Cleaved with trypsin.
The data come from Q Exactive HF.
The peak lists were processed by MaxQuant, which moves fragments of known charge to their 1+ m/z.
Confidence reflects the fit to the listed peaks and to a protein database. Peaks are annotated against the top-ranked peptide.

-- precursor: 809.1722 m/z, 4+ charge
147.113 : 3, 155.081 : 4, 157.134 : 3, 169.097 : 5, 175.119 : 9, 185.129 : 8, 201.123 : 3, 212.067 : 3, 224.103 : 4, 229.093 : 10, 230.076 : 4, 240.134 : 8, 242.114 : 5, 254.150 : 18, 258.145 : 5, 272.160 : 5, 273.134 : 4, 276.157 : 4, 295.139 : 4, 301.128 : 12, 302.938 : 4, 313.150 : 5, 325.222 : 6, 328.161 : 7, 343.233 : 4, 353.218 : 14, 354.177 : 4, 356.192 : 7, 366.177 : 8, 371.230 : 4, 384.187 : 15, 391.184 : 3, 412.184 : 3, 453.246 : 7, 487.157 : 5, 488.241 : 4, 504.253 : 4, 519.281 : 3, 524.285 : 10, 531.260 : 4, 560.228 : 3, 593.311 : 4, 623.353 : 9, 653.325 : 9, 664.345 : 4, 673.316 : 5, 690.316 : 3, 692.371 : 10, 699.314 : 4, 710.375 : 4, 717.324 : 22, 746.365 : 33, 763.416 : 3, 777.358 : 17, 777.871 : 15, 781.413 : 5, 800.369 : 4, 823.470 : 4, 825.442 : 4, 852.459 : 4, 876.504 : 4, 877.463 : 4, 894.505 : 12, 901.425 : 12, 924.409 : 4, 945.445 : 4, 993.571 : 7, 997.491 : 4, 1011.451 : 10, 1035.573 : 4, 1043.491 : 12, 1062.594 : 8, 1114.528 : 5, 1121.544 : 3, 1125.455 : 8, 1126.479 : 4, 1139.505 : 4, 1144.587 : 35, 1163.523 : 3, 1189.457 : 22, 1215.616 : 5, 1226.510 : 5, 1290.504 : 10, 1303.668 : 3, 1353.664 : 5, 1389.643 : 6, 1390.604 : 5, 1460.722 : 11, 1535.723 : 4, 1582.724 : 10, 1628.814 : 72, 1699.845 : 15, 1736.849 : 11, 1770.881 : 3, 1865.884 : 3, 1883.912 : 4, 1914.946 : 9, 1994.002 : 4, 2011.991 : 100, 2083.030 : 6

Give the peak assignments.
ion	m/z
y1 +K	147.113
y2 +E	276.157
y3 +D	391.184
y4 +K	519.281
y10	1144.587
y11 +A	1215.616
y14 +ASS	1460.722
y16 +PA	1628.814
y17 +A	1699.845
y18 +A	1770.881
y20 +GS	1914.946
y21 +P	2011.991
y22 +A	2083.030
b2 +LA	185.129
b3 +S	272.160
b4 +V	371.230
b10	823.470
b11 +A	894.505
b12 +V	993.571
y2-H2O	258.145
y21-H2O	1994.002
y21-H2O²⁺	997.491
b3-H2O	254.150
b4-H2O	353.218
b11-H2O	876.504
b13-H2O	1062.594
a2	157.134
a4	343.233
int PG	155.081
int PA	169.097
int PGS-H2O	224.103
int AAP	240.134
int PGS	242.114
int APGS	313.150
int PAGGA	354.177
int PGSAA	384.187
int PAGGAV	453.246

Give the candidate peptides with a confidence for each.
LASVPAGGAVAVSAAPGSAAPAASSAPAAEEKKDEK
Confidence in the match: 99%

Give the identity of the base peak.
Peak m/z 2011.991 -> y21: the last 21 residues (PGSAAPAASSAPAAEEKKDEK), charge 1+.

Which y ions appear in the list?
y1, y2, y3, y4, y10, y11, y14, y16, y17, y18, y20, y21 and y22.

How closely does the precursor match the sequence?
Since the calculated m/z is 809.1717, the error works out to +0.7 ppm.

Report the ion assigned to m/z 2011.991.
m/z 2011.991 is y21: the last 21 residues (PGSAAPAASSAPAAEEKKDEK), charge 1+.